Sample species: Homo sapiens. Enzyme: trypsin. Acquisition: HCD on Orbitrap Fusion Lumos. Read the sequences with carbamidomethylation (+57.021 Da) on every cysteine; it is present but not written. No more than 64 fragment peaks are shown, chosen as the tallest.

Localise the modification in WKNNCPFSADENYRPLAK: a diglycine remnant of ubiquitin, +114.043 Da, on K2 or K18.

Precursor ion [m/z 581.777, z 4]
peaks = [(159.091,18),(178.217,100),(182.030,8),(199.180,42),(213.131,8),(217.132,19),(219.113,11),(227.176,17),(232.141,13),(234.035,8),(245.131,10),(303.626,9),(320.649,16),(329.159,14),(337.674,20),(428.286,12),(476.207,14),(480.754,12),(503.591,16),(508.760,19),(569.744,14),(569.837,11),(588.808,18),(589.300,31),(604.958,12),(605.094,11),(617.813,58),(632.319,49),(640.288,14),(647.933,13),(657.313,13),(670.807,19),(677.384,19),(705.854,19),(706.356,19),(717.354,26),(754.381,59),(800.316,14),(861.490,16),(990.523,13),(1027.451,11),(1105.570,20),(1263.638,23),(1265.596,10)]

K2 bears the modification, and the peptide is WK(+114.04)NNCPFSADENYRPLAK. For y11²⁺ at 632.319, y13²⁺ at 754.381 and y11 at 1263.638, K2 gives a match and placement on K18 gives none.

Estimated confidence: firm, 99%
Matched peaks: 159.091 -> imm(W) | 320.649 -> b4-NH3²⁺ | 329.159 -> b4²⁺ | 428.286 -> y4 | 588.808 -> y10²⁺ | 632.319 -> y11²⁺ | 640.288 -> b4-NH3 | 657.313 -> b4 | 705.854 -> y12²⁺ | 706.356 -> y12²⁺+i | 754.381 -> y13²⁺ | 800.316 -> b5-NH3 | 861.490 -> y7 | 990.523 -> y8 | 1105.570 -> y9 | 1263.638 -> y11